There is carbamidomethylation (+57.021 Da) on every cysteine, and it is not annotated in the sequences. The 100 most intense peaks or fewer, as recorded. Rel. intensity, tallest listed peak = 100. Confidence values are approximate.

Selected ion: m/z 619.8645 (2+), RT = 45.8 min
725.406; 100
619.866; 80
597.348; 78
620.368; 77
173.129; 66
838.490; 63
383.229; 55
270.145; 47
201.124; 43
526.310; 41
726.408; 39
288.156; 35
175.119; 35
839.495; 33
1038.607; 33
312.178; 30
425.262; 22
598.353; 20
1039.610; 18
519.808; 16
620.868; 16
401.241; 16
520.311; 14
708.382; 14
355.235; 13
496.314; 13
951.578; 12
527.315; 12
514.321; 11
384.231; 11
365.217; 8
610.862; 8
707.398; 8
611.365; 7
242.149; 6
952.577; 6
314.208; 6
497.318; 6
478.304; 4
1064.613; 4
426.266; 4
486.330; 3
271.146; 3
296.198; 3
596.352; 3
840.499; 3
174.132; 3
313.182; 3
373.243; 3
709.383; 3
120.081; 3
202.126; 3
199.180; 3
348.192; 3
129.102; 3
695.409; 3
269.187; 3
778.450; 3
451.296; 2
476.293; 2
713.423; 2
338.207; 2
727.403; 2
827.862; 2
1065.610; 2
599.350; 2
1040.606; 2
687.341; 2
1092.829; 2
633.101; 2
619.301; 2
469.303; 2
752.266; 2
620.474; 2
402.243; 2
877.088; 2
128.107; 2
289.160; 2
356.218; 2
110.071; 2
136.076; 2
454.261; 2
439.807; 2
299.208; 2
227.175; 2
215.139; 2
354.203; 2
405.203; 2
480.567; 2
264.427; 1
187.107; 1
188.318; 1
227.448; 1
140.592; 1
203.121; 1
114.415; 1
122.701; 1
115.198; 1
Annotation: 110.071 is imm. H; 173.129 is a2; 174.132 is a2 13C; 175.119 is y1; 199.180 is int(LL-CO); 201.124 is b2; 202.126 is b2 13C; 215.139 is int(TL); 227.175 is int(LL); 242.149 is int(LQ); 270.145 is b3-H2O; 271.146 is b3-H2O 13C; 288.156 is b3; 289.160 is b3 13C; 296.198 is int(LSL-H2O); 312.178 is y2; 313.182 is y2 13C; 314.208 is int(LSL); 354.203 is y6-H2O^2; 355.235 is int(LLQ); 373.243 is a4; 383.229 is b4-H2O; 384.231 is b4-H2O 13C; 401.241 is b4; 402.243 is b4 13C; 425.262 is y3; 426.266 is y3 13C; 476.293 is y8^2; 486.330 is a5; 496.314 is b5-H2O; 497.318 is b5-H2O 13C; 514.321 is b5; 519.808 is y9^2; 520.311 is y9^2 13C; 526.310 is y4; 527.315 is y4 13C; 597.348 is y5; 598.353 is y5 13C; 610.862 is parent-H2O^2; 611.365 is parent-H2O^2 13C; 619.866 is parent^2; 620.368 is parent^2 13C; 620.868 is parent^2 13C2; 695.409 is b7-H2O; 707.398 is y6-H2O; 708.382 is y6-NH3; 709.383 is y6-NH3 13C; 713.423 is b7; 725.406 is y6; 726.408 is y6 13C; 838.490 is y7; 839.495 is y7 13C; 840.499 is y7 13C2; 951.578 is y8; 952.577 is y8 13C; 1038.607 is y9; 1039.610 is y9 13C; 1040.606 is y9 13C2; 1064.613 is b10; 1065.610 is b10 13C
Sequence: SLSLLQATLHR
Probability correct: 0.99
Could also be: none found
Chemical formula: C54H95N17O16; Bond coverage: 9 of 10; Species: Homo sapiens; Observed mass: 1237.714 Da

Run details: This sample is of Homo sapiens origin. Acquired with HCD fragmentation.